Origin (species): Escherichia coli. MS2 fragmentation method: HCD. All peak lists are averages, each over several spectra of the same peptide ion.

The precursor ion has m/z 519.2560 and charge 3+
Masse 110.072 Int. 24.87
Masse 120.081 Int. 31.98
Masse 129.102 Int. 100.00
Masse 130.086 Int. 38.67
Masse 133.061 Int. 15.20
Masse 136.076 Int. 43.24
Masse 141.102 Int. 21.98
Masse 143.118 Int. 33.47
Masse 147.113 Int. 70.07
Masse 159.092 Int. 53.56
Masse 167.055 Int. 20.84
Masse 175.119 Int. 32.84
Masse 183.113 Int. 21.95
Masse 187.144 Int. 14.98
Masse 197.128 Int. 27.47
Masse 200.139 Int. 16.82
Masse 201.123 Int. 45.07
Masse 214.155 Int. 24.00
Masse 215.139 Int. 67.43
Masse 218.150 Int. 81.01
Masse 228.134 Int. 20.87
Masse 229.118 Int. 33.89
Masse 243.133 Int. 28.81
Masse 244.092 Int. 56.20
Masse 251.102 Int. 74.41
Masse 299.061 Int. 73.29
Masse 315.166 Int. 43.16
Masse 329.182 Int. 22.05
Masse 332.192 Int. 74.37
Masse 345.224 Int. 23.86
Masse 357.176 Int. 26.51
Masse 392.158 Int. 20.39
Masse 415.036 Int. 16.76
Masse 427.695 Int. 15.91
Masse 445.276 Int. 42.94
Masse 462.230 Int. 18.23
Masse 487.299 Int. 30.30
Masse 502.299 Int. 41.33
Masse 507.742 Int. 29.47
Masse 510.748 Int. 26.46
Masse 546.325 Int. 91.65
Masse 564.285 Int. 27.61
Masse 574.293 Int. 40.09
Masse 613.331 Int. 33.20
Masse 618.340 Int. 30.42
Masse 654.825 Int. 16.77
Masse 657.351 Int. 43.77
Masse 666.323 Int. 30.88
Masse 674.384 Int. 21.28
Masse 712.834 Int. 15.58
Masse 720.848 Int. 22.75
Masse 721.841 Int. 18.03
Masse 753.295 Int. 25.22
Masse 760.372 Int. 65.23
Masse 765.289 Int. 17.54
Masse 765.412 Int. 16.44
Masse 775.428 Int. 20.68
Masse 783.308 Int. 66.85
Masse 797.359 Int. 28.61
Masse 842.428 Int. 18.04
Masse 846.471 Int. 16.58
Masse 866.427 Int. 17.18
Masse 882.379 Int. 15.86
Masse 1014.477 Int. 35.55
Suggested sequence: IEGEIGDSHMGLAAR (near certain)
PTMs: none
Chemical formula: C64H106N20O23S
Calculated mass: 1554.7460 Da
Intensity explained: 16%
Bond coverage: 8 of 14
From protein: Protein RecA (recA, P0A7G6)
Residues: 156-170
Residues whose order the peaks leave open: G3-E4, G6-D7, S8-H9, G11-A14
Marked peaks: 175.12: y1 +R, 487.30: y5, 618.34: y6 +M, 842.43: y8 +SH, 1014.48: y10 +GD, 507.74: y10 2+, 564.29: y11 2+ +I, 721.84: y14 2+ +EGE, 243.13: b2 +IE, 712.83: y14-H2O 2+, 215.14: a2, 110.07: imm(H)